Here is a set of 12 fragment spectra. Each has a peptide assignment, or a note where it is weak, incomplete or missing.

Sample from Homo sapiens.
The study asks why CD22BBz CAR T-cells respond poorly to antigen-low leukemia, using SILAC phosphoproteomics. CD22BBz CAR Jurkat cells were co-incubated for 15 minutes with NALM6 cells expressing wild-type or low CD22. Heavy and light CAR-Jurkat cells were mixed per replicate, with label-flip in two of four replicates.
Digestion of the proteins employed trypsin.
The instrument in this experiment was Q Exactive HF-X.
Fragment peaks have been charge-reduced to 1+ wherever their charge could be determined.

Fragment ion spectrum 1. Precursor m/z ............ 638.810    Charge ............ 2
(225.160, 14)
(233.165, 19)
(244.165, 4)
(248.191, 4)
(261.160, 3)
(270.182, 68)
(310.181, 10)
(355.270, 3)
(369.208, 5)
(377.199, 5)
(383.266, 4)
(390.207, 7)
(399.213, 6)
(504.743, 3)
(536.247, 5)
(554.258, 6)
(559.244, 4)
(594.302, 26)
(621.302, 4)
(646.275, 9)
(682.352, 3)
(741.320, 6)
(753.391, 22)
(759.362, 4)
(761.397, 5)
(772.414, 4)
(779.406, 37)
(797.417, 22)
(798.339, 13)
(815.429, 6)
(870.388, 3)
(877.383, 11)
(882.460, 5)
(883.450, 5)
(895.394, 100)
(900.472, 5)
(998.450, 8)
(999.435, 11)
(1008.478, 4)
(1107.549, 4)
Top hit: FIQELSGSS(ph)PK(+4) [0.60]; alternatively FIQELSGS(ph)SPK(+4) [0.15]; alternatively anything else [0.25]
Same sequence; the site is what is uncertain.
Explained peaks under the best match: 233.165 (a2) | 248.191 (y2) | 261.160 (b2) | 559.244 (y5) | 646.275 (y6) | 759.362 (y7) | 870.388 (y8-H2O) | 998.450 (y9-H2O) | 999.435 (y9-NH3)

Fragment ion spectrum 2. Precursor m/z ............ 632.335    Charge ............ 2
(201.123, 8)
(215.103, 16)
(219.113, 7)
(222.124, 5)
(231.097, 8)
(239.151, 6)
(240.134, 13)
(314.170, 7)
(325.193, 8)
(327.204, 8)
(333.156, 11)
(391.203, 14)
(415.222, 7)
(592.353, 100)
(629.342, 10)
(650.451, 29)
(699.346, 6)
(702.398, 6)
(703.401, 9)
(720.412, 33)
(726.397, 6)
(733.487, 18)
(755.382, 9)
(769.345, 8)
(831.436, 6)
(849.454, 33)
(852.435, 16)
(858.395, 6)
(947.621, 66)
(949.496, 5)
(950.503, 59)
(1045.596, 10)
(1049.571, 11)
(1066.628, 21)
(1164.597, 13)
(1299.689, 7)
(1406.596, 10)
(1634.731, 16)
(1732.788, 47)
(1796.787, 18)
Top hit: VDVTEQPGLSGR(+6) [0.99]
Explained intensity: 45%; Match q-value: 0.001; Protein: Thioredoxin-related transmembrane protein 1 (TMX1, Q9H3N1); Protein's organism: Homo sapiens
Explained peaks: 201.123 (internal VT) | 215.103 (b2) | 231.097 (internal TE) | 314.170 (b3) | 325.193 (y3) | 415.222 (b4) | 592.353 (y6) | 702.398 (y7-H2O) | 720.412 (y7) | 831.436 (y8-H2O) | 849.454 (y8) | 950.503 (y9) | 1049.571 (y10) | 1164.597 (y11)

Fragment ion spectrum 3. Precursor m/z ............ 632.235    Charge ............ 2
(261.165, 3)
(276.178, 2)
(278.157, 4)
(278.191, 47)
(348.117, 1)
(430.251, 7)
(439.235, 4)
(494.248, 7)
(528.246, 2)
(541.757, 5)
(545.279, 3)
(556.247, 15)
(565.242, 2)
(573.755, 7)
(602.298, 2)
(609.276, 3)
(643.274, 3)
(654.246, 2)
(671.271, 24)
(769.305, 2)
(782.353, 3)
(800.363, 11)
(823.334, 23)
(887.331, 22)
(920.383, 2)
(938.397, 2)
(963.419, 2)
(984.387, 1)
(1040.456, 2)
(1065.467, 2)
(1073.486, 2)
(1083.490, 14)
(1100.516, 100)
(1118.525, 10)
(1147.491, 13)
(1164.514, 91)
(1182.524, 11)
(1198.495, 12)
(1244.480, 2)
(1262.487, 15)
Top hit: DSYES(ph)YGNSR(+6) [0.90]
Explained intensity: 5%; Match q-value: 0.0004
Explained peaks: 348.117 (b3-H2O) | 439.235 (y4) | 602.298 (y5) | 769.305 (y6) | 800.363 (y7-H3PO4) | 963.419 (y8-H3PO4)

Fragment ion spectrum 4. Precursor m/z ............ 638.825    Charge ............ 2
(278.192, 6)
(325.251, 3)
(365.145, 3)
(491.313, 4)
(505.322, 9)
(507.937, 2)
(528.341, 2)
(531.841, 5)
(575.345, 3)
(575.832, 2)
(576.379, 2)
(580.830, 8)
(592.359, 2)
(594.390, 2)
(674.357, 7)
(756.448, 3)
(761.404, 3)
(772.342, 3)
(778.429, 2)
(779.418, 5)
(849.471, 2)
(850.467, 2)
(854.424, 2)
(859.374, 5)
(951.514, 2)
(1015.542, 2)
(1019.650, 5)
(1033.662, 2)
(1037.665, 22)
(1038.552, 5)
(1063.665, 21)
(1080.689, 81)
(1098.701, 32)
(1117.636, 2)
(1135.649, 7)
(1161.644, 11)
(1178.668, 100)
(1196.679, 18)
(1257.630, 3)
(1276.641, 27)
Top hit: R(+6)R(+6)S(ph)LS(ph)PLGGR(+6) [0.55]; alternatively anything else [0.45]
Explained peaks: 325.251 (b2) | 505.322 (y5) | 674.357 (b5-H3PO4) | 772.342 (b5) | 854.424 (y8-H3PO4) | 1276.641 (p)

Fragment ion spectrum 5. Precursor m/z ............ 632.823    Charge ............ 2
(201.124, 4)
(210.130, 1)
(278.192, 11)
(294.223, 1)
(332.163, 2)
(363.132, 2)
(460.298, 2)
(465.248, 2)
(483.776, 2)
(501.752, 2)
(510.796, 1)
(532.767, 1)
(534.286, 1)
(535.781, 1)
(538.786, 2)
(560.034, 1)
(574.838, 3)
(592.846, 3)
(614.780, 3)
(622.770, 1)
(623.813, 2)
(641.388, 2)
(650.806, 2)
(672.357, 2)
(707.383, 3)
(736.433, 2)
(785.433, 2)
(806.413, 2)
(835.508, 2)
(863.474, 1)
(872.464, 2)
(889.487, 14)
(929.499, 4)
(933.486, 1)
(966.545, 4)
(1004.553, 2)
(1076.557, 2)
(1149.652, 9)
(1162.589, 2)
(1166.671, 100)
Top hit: TSFGSLK(+4)DEDR(+6) [0.75]; alternatively anything else [0.25]
Explained peaks: 465.248 (y8++) | 538.786 (y9++) | 623.813 (p-H2O++) | 672.357 (y5) | 785.433 (y6) | 872.464 (y7) | 929.499 (y8) | 1076.557 (y9)

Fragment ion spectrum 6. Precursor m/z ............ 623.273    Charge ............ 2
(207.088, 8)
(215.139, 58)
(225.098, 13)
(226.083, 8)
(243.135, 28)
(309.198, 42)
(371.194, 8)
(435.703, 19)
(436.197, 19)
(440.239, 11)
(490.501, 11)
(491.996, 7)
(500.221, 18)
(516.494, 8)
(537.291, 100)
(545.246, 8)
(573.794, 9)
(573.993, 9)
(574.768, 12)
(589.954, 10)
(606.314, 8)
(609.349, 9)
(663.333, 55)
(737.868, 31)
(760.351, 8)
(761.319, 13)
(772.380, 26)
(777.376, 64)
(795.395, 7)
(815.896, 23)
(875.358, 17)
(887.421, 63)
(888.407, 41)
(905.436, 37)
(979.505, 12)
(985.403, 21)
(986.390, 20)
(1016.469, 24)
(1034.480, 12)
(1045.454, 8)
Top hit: LEQNGS(ph)PMGAR(+6) [0.99]
Explained intensity: 55%; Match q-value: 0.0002; Protein: DNA-binding protein SATB2 (SATB2, Q9UPW6); Protein's organism: Homo sapiens
Explained peaks: 215.139 (a2) | 243.135 (b2) | 309.198 (y3) | 371.194 (b3) | 440.239 (y4) | 537.291 (y5) | 606.314 (y6-H3PO4) | 663.333 (y7-H3PO4) | 761.319 (y7) | 777.376 (y8-H3PO4) | 875.358 (y8) | 905.436 (y9-H3PO4) | 985.403 (y9-H2O) | 986.390 (y9-NH3) | 1034.480 (y10-H3PO4)

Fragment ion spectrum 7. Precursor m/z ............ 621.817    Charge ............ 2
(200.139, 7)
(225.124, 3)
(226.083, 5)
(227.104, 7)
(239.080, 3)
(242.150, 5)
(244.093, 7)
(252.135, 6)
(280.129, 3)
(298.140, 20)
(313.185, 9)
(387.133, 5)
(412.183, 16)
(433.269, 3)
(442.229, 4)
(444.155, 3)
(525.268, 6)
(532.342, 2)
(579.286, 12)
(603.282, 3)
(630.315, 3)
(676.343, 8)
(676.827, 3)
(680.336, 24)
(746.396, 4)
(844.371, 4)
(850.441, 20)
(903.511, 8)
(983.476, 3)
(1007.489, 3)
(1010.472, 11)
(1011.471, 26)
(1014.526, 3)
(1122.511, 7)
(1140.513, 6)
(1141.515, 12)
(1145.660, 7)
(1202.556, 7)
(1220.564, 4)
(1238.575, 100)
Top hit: LQEEIVNS(ph)VK(+4) [0.90]
Explained intensity: 7%; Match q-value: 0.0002; Protein: Iron-sulfur clusters transporter ABCB7, mitochondrial (ABCB7, O75027); Protein's organism: Homo sapiens
Explained peaks: 225.124 (b2-NH3) | 242.150 (b2) | 433.269 (y4-H3PO4) | 532.342 (y5-H3PO4) | 630.315 (y5) | 903.511 (y8-H3PO4) | 983.476 (y8-H2O)

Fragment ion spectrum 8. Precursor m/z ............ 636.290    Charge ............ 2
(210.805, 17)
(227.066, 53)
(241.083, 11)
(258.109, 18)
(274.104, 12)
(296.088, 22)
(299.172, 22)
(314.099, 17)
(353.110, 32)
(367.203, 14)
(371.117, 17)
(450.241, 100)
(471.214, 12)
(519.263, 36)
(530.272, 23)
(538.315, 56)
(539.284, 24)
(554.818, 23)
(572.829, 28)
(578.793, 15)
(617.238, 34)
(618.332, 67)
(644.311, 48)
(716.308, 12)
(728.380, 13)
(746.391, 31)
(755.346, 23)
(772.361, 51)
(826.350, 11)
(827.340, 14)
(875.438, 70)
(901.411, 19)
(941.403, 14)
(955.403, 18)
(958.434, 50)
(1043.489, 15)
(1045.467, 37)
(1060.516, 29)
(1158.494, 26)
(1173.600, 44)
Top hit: IGQEQVS(ph)PGDR(+6) [0.99]
Explained intensity: 40%; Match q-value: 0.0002; Protein: Zinc finger protein 264 (ZNF264, O43296); Protein's organism: Homo sapiens
Explained peaks: 299.172 (b3) | 450.241 (y4) | 519.263 (y5-H3PO4) | 617.238 (y5) | 618.332 (y6-H3PO4) | 716.308 (y6) | 746.391 (y7-H3PO4) | 826.350 (y7-H2O) | 827.340 (y7-NH3) | 875.438 (y8-H3PO4) | 955.403 (y8-H2O) | 1060.516 (y10-H3PO4) | 1158.494 (y10)

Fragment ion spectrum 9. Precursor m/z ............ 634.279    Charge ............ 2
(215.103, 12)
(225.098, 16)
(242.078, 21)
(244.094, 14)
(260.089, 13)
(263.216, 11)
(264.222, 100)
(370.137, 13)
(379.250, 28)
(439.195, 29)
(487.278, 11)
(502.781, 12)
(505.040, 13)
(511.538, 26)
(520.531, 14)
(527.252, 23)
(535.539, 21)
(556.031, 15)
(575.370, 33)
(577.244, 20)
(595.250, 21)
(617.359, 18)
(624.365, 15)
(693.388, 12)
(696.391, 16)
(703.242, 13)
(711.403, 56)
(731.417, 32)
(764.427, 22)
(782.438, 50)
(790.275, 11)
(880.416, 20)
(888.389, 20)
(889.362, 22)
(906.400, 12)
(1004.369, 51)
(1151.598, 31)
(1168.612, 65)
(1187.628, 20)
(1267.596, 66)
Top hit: GSDGAASS(ph)YQLK(+4) [0.85]; alternatively GSDGAAS(ph)SYQLK(+4) [0.05]
Same sequence; the site is what is uncertain.
Explained intensity: 30%; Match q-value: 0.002; Protein: Dynactin subunit 1 (DCTN1, Q14203); Protein's organism: Homo sapiens
Explained peaks under the best match: 242.078 (b3-H2O) | 244.094 (internal DGA) | 260.089 (b3) | 264.222 (y2) | 370.137 (b5-H2O) | 624.365 (y5-H3PO4) | 711.403 (y6-H3PO4) | 782.438 (y7-H3PO4) | 880.416 (y7)

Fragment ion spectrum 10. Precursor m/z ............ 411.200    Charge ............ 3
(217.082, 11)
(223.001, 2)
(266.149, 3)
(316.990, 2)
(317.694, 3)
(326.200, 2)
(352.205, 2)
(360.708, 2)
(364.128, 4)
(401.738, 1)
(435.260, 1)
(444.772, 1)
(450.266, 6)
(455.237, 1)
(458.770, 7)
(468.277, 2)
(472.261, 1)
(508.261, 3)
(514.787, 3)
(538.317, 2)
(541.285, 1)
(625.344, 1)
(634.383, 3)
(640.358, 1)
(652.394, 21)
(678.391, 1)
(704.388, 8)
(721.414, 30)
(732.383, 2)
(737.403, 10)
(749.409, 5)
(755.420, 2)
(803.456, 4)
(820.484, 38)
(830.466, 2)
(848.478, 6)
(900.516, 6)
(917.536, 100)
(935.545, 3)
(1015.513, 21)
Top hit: no peptide assigned

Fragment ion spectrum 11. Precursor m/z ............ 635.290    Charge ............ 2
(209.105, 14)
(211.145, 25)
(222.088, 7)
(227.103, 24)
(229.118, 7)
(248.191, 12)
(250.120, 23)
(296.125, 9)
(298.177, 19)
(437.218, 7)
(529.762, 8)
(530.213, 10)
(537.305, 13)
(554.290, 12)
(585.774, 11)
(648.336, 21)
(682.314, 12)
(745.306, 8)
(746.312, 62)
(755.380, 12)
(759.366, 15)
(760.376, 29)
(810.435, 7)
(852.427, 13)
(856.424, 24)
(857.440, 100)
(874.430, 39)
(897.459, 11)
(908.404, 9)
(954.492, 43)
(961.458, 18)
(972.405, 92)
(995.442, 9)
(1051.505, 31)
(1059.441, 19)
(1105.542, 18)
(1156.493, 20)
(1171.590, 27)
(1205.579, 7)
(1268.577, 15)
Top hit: LPSPEPSM(ox)S(ph)PK(+4) [0.85]; alternatively LPSPEPS(ph)M(ox)SPK(+4) [0.15]
Same sequence; the site is what is uncertain.
Explained intensity: 45%; Protein: Centriolar coiled-coil protein of 110 kDa (CCP110, O43303); Protein's organism: Homo sapiens
Explained peaks under the best match: 211.145 (b2) | 227.103 (internal PE) | 248.191 (y2) | 298.177 (b3) | 529.762 (y10-H3PO4++) | 648.336 (y6-H3PO4) | 682.314 (y6-CH4SO) | 746.312 (y6) | 874.430 (y8-H3PO4) | 908.404 (y8-CH4SO) | 961.458 (y9-H3PO4) | 972.405 (y8) | 995.442 (y9-CH4SO) | 1059.441 (y9) | 1156.493 (y10)

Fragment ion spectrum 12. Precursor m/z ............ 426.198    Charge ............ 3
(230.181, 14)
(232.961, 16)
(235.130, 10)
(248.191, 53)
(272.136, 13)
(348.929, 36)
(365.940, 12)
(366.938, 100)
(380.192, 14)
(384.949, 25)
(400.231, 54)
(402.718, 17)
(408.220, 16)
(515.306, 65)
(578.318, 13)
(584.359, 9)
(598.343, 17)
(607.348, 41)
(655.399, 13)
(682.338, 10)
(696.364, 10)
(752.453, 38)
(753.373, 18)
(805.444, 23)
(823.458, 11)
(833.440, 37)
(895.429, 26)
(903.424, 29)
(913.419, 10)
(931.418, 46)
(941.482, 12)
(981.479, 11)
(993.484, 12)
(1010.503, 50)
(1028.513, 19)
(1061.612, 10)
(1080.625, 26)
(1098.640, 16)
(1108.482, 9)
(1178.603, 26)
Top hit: R(+6)GSR(+6)S(ph)S(ph)PEPK(+4) [0.25]; alternatively R(+6)GS(ph)R(+6)SS(ph)PEPK(+4) [0.20]; alternatively anything else [0.55]
Same sequence; the site is what is uncertain.
Explained peaks under the best match: 230.181 (y2-H2O) | 248.191 (y2) | 931.418 (b8-H3PO4)